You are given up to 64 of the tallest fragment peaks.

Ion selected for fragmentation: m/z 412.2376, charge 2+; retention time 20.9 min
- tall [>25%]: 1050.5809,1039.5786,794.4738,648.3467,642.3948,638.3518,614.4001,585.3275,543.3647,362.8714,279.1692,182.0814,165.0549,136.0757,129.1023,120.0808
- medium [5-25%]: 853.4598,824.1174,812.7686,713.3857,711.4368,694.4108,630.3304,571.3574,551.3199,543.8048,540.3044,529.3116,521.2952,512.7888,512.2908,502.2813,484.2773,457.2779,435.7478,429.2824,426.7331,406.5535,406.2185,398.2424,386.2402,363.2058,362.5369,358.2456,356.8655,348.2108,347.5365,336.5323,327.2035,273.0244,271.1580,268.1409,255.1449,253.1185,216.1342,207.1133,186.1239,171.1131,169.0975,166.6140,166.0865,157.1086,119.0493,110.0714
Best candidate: GKSKGIAY (confidence 95%)
Modified residues: none
Matched intensity: 29%
Bonds covered: 4 of 7
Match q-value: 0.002
Organism: Homo sapiens
Precursor neutral mass: 822.461 Da
Labelled peaks: [(182.0814, "y1"), (136.0757, "immonium Y"), (638.3518, "y6"), (614.4001, "a7"), (642.3948, "b7"), (543.3647, "a6"), (186.1239, "b2"), (253.1185, "y2"), (571.3574, "b6"), (386.2402, "int. SKGI"), (255.1449, "b3-H2O"), (551.3199, "y5"), (169.0975, "b2-NH3")]

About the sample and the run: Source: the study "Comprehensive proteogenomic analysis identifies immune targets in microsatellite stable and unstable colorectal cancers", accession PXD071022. This sample is of Homo sapiens origin. Frozen tumour tissue was homogenised and lysed in CHAPS. MHC I complexes were immunoprecipitated with W6/32, eluted with acid and peptides desalted on C18 stage tips. Runs used a nanoLC Aurora 25 cm C18 column with a 106 min gradient on an Orbitrap Ascend in DDA mode. Undigested sample; no protease applied. Run on Orbitrap Ascend.